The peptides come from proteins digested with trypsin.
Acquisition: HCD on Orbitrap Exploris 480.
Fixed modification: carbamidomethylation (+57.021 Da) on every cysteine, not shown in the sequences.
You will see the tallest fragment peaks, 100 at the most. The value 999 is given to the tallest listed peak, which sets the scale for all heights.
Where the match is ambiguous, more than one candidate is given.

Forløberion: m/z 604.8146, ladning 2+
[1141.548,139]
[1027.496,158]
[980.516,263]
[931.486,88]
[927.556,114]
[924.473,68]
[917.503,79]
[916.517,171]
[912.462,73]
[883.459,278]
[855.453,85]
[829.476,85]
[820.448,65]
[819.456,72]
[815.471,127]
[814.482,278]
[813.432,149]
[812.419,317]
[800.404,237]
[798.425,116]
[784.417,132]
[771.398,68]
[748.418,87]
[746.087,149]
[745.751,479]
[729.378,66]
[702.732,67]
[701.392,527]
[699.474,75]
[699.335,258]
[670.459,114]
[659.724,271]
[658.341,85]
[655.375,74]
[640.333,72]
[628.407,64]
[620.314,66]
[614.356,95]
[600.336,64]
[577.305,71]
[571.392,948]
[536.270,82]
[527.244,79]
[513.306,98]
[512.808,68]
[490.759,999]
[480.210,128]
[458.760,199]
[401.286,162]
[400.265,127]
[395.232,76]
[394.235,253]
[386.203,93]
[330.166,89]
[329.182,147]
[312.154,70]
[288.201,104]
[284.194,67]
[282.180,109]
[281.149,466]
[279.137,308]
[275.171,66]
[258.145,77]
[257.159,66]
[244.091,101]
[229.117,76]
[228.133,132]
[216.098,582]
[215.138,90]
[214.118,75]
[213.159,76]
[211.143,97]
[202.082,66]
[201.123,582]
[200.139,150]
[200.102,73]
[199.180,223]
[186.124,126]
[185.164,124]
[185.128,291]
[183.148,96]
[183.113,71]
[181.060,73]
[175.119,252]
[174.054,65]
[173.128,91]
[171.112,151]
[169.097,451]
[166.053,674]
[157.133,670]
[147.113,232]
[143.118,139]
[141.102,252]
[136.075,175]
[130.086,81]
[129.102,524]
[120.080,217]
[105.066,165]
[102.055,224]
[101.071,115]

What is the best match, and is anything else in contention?
DIPAIYEM(ox)LK
Match probability: 0.99
Other candidates: none

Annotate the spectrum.
102.055 (imm(E)), 129.102 (y1-H2O+), 130.086 (y1-NH3+), 136.075 (imm(Y)), 147.113 (y1+), 201.123 (a2+), 229.117 (b2+), 458.760 (y8-CH4SO++), 490.759 (y8++), 536.270 (y4+), 699.335 (y5+), 748.418 (y6-CH4SO+), 812.419 (y6+), 819.456 (y7-CH4SO+), 883.459 (y7+), 916.517 (y8-CH4SO+), 980.516 (y8+)
Apparently also in the isolation window: KLLDQGEAGDNVGLLLR, charge 3, m/z 604.34; its peaks: 175.119 (y1+), 288.201 (y2+), 401.286 (y3+), 571.392 (y5+), 655.375 (b6+), 670.459 (y6+), 784.417 (b7+), 855.453 (b8+), 1027.496 (b10+), 1141.548 (b11+)